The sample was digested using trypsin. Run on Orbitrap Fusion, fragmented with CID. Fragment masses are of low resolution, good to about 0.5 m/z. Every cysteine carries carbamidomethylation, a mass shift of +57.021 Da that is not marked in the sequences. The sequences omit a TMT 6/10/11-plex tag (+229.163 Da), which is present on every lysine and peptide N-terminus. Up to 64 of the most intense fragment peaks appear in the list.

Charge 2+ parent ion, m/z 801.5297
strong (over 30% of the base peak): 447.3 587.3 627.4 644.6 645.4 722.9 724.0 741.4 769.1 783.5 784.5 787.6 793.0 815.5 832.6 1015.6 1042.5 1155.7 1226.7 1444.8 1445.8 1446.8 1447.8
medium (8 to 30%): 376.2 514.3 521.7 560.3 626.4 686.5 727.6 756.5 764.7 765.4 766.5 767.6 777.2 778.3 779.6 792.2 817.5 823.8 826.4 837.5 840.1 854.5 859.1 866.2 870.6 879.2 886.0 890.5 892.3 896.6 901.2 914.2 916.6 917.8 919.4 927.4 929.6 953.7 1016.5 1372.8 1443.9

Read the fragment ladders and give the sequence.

The neutral mass calculated from the precursor m/z 801.5297 and charge 2+ is 1601.045 Da.

y series, reading in from the C-terminus, initial value water plus a proton (19.018):
y1 376.2: +357.2 = K(+229.16)
y2 447.3: +71.1 = A
y3 560.3: +113.0 = L/I
y? 916.6: +356.3 = an unread stretch
y? 1015.6: +99.0 = V
From the final y ion to the whole peptide (MH+): 586.5 = K(+229.16) with the terminal +229.16

The b ladder begins at 1.007 (a proton) and is read from the N-terminus:
b1 587.3: +586.3 = K(+229.16) with the terminal +229.16
b2 686.5: +99.2 = V
b3 815.5: +129.0 = E
b4 929.6: +114.1 = N
b5 1042.5: +112.9 = L/I
b6 1155.7: +113.2 = L/I
b7 1226.7: +71.0 = A
Remainder from the last b ion to MH+ minus water: 357.3 = K(+229.16)

Peptide match KVENLIAK; calc. mass 1601.048 Da. The mass differences alone cannot distinguish L from I.

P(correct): 0.99
Peak assignments: b(6) at 1155.7 | y(5) or a(3) at 787.6 | b(7) at 1226.7 | y(7) at 1015.6 | y(2) at 447.3 | b(1) at 587.3 | b(5) at 1042.5 | b(3) at 815.5 | y(1) at 376.2 | y(6) at 916.6 | y(3) at 560.3 | b(2) at 686.5 | y(6) isotope at 917.8 | y(7) isotope at 1016.5 | b(4) at 929.6